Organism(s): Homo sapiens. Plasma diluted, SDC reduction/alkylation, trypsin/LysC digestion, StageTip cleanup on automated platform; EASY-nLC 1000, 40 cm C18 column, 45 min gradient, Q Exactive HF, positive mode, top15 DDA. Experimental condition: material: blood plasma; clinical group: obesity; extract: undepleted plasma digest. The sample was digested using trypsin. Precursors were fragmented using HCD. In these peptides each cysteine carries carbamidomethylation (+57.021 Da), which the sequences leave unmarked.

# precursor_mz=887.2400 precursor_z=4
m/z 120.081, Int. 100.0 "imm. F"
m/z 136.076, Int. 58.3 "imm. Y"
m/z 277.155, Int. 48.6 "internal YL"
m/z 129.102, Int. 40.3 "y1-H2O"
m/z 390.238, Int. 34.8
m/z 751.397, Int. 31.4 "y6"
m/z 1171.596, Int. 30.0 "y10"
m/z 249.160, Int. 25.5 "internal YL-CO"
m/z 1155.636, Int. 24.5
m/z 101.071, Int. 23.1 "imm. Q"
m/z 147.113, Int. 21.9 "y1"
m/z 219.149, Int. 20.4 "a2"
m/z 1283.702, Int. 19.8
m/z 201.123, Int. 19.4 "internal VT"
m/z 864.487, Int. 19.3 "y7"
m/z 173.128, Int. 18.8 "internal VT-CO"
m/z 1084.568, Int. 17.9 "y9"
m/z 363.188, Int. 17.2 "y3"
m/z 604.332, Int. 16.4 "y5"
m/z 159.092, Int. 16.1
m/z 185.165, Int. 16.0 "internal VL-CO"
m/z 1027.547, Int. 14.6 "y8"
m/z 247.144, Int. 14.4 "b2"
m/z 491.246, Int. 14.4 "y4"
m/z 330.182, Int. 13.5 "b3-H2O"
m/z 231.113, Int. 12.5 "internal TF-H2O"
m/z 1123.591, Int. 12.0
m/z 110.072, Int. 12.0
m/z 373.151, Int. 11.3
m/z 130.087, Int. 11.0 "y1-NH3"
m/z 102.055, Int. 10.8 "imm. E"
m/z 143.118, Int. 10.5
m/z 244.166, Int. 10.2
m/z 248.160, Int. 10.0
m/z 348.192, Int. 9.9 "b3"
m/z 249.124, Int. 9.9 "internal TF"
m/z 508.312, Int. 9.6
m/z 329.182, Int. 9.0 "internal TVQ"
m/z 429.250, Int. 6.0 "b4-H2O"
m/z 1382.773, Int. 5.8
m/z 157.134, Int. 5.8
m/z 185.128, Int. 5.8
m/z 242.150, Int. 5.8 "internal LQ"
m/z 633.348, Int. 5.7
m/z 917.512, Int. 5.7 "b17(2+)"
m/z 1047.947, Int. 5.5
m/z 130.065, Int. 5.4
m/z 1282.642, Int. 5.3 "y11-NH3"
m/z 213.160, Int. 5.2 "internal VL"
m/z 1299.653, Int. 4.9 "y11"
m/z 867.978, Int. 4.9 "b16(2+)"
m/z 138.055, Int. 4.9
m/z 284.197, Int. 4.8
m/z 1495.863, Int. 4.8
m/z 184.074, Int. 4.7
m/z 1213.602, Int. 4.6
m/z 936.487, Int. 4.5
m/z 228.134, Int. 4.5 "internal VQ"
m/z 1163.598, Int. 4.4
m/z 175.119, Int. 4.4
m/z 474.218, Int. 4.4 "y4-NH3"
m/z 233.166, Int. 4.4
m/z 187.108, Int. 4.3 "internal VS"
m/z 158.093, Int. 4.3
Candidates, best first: {"FVTVQATFGTQVVEKVVLVSLQSGYLFIQTDK selected as M+1": 0.90}
Modifications: none
Molecular formula: C165H262N38O48
Intensity explained: 74%
Bonds covered: 14 of 31
Protein match: Complement C3 (C3, P01024)
Species: Homo sapiens
Neutral mass: 3544.931 Da (M+1 peak)
Order not fixed by the main ion series: F1-V2, V4-V16, L18-L21, T30-D31